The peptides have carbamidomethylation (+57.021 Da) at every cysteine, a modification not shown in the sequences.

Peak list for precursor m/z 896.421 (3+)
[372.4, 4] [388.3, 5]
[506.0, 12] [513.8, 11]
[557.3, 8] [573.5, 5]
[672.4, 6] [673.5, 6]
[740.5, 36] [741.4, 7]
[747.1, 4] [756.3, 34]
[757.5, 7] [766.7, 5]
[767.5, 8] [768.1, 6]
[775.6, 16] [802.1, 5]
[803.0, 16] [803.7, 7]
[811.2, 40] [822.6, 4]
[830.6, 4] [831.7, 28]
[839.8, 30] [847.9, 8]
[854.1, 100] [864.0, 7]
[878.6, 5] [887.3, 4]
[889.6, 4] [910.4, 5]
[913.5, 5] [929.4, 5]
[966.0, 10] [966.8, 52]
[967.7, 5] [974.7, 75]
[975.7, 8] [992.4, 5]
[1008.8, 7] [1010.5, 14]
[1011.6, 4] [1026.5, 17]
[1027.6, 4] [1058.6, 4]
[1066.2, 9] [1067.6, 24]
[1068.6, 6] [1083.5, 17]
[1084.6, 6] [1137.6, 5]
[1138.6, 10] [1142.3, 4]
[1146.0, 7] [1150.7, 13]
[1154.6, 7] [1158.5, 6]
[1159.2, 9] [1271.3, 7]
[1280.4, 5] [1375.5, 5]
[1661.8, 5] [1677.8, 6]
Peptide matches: unassigned
Observed mass: 2686.241 Da

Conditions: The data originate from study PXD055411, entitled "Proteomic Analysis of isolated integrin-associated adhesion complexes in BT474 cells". Species sampled: Homo sapiens. Sample conditions: strain: BT474; material: isolated integrin-associated adhesion complexes. Spectra were acquired on LTQ FT. Fragment m/z values are accurate only to about 0.5.